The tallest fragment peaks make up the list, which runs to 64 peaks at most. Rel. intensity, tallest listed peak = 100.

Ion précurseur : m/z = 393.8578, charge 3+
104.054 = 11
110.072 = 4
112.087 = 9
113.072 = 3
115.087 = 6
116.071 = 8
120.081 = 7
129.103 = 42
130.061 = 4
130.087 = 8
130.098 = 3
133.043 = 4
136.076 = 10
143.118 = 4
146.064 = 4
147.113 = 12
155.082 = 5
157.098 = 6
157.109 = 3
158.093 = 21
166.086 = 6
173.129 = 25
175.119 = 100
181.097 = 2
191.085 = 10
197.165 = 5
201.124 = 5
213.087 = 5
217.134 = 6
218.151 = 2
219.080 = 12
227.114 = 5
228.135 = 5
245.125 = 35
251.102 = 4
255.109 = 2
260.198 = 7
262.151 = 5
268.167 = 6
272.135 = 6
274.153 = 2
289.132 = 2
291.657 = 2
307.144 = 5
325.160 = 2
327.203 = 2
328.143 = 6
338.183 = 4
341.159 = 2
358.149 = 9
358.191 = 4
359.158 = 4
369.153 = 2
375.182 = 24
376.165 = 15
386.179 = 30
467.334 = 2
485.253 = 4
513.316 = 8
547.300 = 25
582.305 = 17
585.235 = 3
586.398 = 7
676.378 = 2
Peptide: RDNPDPFYR
Assignment confidence: 99%
Monoisotopic mass: 1178.5469 Da; Explained intensity: 36%; Backbone bonds with an ion: 6 of 8; From protein: Eukaryotic translation initiation factor 5 (NCU00366, Q7RYU2); Position in protein: 9-17; Organism: Neurospora crassa; Precursor neutral mass: 1178.552 Da; Order taken from the database: R1-D2, P4-D5
Fragment annotation: 175.12 (y1 +R), 338.18 (y2 +Y), 485.25 (y3 +F), 582.31 (y4 +P), 291.66 (y4^2), 272.14 (b2 +RD), 386.18 (b3 +N), 157.11 (y1-18), 158.09 (y1-17), 255.11 (b2-17), 369.15 (b3-17), 112.09 (imm(R-17)), 120.08 (imm(F)), 136.08 (imm(Y))

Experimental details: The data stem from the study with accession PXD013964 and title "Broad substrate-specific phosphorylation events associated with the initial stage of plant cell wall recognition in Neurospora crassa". Sample from Neurospora crassa. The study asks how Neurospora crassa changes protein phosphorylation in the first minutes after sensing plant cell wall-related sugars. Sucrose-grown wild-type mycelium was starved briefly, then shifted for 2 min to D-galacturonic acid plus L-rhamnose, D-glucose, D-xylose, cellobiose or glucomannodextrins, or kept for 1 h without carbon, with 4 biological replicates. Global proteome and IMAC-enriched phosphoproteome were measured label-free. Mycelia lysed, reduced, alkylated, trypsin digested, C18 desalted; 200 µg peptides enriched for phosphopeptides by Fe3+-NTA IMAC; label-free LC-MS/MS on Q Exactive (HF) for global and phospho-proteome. Experimental condition: strain: FGSC 2489; genotype: wild type; medium: Vogel's salts, pre-grown on 2% sucrose; treatment: cellobiose; dose: 0.5%; time: 2 minute. Proteolysis: trypsin.